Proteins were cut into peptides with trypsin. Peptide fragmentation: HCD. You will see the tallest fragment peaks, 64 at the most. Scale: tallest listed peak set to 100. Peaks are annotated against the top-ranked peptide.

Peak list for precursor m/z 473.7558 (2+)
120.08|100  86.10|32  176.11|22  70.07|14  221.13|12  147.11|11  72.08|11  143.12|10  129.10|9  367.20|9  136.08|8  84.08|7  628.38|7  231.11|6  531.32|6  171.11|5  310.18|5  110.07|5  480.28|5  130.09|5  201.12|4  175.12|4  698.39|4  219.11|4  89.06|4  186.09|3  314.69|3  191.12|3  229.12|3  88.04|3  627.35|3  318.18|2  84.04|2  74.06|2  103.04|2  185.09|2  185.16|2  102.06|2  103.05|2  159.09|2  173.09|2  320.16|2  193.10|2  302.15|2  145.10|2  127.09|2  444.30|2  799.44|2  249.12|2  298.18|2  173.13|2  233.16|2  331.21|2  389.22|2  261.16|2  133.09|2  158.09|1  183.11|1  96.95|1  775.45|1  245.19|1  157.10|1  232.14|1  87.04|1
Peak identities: y1 (147.11); y2 (310.18); y3 (367.20); y4 (480.28); y5 (627.35); y6 (698.39); y7 (799.44); b2 (249.12); b3 (320.16); y1-18 (129.10); y1-17 (130.09); b2-18 (231.11); b3-18 (302.15); a2 (221.13); LG-28 internal (143.12); TA-28 internal (145.10); LG internal (171.11); TA internal (173.09); AF-28 internal (191.12); AF internal (219.11); FL-28 internal (233.16); FL internal (261.16); FLG internal (318.18); AFLG internal (389.22); Imm-T (74.06); Imm-K-17 (84.08); Imm-L/I (86.10); Imm-F (120.08); Imm-Y (136.08)
Peptide: FTAFLGYK, 0.99
PTMs: none; Chemical formula: C48H67N9O11; Monoisotopic mass: 945.4960 Da; Precursor error: +1.1 ppm; Explained intensity: 67%; Bonds covered: 7 of 7; Precursor neutral mass: 945.497 Da; Residues the ladder does not order: none